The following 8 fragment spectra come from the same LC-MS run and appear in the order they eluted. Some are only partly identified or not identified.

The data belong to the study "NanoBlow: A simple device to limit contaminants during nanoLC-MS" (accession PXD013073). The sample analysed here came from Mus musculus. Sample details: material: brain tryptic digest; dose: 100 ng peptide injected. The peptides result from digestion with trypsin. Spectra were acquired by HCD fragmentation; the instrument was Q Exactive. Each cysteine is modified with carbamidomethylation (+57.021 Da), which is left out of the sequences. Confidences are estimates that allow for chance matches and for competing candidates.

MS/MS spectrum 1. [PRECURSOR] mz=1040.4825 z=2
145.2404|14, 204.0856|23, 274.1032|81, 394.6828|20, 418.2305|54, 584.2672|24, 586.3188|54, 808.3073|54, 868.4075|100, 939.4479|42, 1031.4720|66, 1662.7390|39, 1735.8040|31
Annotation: y4 (418.23) | y6 +PA (586.32) | y18 (1735.80) | y18++ (868.41) | y20++ +AA (939.45) | b3 +SDA (274.10) | b7 (584.27) | b9 +SD(+21.98) (808.31) | precursor-H2O++ (1031.47)
Putative IDs:
1. SDAAPAASDSKPSSAEPAPSSK with a sodium ion in place of a proton (+21.982 Da); the site is not settled (confidence 40%)

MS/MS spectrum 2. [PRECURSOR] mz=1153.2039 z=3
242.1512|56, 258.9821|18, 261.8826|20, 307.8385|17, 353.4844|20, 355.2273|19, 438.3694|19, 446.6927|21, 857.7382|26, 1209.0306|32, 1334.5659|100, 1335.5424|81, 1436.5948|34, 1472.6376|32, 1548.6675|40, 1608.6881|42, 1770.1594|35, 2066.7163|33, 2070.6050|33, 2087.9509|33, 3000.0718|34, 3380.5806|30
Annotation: y13 (1334.57) | y15 +LT (1548.67) | y29++ (1472.64) | b2 +LQ (242.15) | b3 +L (355.23)
Putative IDs:
1. LQLGTSQEGQGQTGSHGELLTPTAGGPAAGCCCR at M+1 (confidence 60%)

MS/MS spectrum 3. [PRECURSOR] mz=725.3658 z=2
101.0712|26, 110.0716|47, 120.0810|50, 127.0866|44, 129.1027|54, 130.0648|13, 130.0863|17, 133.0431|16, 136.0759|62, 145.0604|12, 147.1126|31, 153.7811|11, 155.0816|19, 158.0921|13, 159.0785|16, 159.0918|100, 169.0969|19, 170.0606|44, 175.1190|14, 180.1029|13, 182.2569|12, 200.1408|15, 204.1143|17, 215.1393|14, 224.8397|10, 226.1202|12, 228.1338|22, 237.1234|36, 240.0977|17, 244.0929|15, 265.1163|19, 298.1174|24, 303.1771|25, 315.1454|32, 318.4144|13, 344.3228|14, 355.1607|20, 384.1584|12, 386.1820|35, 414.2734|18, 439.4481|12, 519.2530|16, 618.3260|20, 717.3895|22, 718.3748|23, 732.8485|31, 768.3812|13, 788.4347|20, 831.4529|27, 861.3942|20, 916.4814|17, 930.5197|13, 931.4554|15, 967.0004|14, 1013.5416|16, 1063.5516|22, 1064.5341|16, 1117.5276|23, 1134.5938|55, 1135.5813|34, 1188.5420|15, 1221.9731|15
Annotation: y1 +R (175.12) | y2 +Q (303.18) | y4 +SE (519.25) | y5 +V (618.33) | y6 +V (717.39) | y7 +A (788.43) | y8 +Q (916.48) | y9 +F (1063.55) | y10 +A (1134.59) | b2 +WQ (315.15) | b3 +A (386.18) | y1-NH3 (158.09) | b2-NH3 (298.12) | immonium Q (101.07) | immonium F (120.08) | immonium W (159.09)
Putative IDs:
1. WQAFQAVVSEQR at M+1 (confidence 90%)
Chemical formula: C65H97N19O19
Intensity explained: 34%
Backbone bonds with an ion: 9 of 11
Species: Mus musculus

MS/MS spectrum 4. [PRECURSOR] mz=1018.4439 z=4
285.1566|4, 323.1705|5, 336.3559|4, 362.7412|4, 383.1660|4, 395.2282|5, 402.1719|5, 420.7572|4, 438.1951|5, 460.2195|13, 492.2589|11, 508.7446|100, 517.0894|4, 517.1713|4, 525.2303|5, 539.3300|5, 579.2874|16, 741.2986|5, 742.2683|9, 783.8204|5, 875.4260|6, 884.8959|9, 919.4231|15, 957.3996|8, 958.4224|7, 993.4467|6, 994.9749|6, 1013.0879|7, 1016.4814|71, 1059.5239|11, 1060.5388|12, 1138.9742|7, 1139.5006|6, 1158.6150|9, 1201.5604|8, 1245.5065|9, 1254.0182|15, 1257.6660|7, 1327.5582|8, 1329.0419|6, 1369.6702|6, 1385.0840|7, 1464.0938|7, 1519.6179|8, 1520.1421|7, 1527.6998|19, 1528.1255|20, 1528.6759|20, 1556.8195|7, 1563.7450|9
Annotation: y4 (492.26) | y5 +S (579.29) | y8 +PQD (919.42) | y8++ (460.22) | y9 +P (1016.48) | y9++ (508.74) | y11 +GQ (1201.56) | y31+++ (1139.50) | b8 (742.27) | b18++ (884.90) | b19++ +F (958.42) | b22++ +SCN (1138.97) | b24++ +TE (1254.02) | b25++ +F (1327.56) | b26++ +N(+0.98) (1385.08) | b27+++ +T (957.40) | b28++ +G (1464.09) | b29++ +Q (1528.13) | b24-NH3++ (1245.51) | b29-NH3++ (1519.62) | internal QPP (323.17) | internal PPQD (438.20) | internal PPQDS (525.23)
Putative IDs:
1. DNSGSHGSPTSGMLHGVFFSCNTEFN(+0.98)TGQPPQDSPYGR (confidence 80%)
2. DNSGSHGSPTSGMLHGVFFSCNTEFNTGQPPQDSPYGR at M+1 (confidence 5%)
The extra dalton could be deamidation or an isotope peak.
Species: Mus musculus

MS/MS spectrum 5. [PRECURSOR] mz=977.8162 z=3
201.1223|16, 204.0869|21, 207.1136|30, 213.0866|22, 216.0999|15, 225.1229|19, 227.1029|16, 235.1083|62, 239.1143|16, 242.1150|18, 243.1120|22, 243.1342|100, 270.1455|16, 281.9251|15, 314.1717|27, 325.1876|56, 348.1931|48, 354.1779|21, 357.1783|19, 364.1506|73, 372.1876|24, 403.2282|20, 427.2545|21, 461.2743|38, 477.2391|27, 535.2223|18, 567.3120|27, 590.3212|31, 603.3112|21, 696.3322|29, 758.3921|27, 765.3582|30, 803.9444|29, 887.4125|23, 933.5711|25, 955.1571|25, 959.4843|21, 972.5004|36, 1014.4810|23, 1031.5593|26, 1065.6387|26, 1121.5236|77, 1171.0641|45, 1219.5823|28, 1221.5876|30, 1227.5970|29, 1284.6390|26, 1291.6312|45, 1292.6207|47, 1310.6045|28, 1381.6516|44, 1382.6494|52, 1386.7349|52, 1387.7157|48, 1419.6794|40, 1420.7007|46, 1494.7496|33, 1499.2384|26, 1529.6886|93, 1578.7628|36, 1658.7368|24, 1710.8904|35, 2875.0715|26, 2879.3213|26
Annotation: y12 (1529.69) | y12++ (765.36) | y19++ (1121.52) | y20++ +V (1171.06) | y21++ +L (1227.60) | b2 +YA (235.11) | b3 +E (364.15) | b4 +L (477.24) | b5 +L (590.32) | a2 (207.11) | internal AEL (314.17) | internal VSQG (372.19) | internal AELL (427.25)
Putative IDs:
1. YAELLVSQGVVNQPEYEEEISKYDK at M+1 (confidence 85%)
Chemical formula: C131H200N30O46
Intensity explained: 27%
Backbone bonds with an ion: 6 of 24
Species: Mus musculus

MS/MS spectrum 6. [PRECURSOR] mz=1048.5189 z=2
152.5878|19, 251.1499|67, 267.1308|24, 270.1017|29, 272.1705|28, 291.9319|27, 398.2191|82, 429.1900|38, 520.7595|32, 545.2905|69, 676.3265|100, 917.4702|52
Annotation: y6 (676.33) | b2 +IH (251.15)
Putative IDs:
1. IHNGESMAYLFRNITVDD at M+1 (confidence 35%)
2. IHN(+0.98)GESMAYLFRNITVDD (confidence 5%)
The extra dalton could be deamidation or an isotope peak.

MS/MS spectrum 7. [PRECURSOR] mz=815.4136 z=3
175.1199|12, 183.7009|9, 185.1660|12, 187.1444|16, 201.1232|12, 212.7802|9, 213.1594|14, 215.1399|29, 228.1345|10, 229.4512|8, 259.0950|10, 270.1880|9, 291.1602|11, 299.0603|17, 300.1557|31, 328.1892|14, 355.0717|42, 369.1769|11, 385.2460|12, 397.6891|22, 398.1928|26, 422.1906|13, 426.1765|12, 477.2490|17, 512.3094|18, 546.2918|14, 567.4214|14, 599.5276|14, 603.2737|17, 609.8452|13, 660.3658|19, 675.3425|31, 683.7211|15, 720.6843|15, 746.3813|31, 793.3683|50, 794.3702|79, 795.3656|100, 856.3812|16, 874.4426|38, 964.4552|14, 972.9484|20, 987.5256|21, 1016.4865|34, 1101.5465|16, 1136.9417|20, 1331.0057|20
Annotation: y1 +R (175.12) | y6 (675.34) | y7 +A (746.38) | y8 +Q (874.44) | y9 +L (987.53) | y18++ (1016.49) | y20++ +GL (1101.55) | b3 +LEG (300.16) | y17-NH3++ (964.46) | a2 (215.14)
Putative IDs:
1. LEGLSENTDYTVLLQAAQEATR + a sodium ion in place of a proton (+21.982 Da) (site open) (confidence 40%)

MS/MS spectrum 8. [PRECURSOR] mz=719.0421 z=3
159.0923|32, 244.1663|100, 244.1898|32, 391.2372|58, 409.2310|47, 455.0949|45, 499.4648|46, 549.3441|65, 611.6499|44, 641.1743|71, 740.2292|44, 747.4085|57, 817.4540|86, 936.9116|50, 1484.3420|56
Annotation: none made
Putative IDs: no peptide assigned